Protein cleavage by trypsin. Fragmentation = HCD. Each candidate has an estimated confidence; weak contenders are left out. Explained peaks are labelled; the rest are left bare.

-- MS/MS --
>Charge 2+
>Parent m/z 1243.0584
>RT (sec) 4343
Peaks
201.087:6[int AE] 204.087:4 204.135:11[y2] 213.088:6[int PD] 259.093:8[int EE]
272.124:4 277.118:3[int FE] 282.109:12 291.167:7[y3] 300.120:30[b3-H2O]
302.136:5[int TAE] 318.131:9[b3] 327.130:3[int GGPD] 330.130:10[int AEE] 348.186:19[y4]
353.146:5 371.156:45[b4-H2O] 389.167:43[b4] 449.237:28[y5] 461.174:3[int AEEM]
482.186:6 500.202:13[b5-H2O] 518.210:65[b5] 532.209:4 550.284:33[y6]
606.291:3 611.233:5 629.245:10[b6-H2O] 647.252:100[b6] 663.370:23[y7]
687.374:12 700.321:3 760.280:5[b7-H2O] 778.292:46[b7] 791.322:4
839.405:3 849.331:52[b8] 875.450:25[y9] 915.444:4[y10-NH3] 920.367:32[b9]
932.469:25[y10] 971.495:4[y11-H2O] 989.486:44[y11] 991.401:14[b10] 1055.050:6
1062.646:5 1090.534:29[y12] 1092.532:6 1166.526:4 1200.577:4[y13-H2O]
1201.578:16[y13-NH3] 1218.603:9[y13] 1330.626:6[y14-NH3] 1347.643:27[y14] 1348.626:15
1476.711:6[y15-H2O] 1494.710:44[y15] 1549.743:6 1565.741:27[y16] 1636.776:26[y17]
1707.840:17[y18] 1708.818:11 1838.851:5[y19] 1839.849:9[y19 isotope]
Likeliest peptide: (+42.01)-SSTAEEMAAAFEQTGGPDLTTGSGK [near certain, 99%]
Calculated mass: 2484.0962 Da | Explained intensity: 89% | Backbone bonds with an ion: 20 of 24 | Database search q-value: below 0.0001 | Observed mass: 2484.102 Da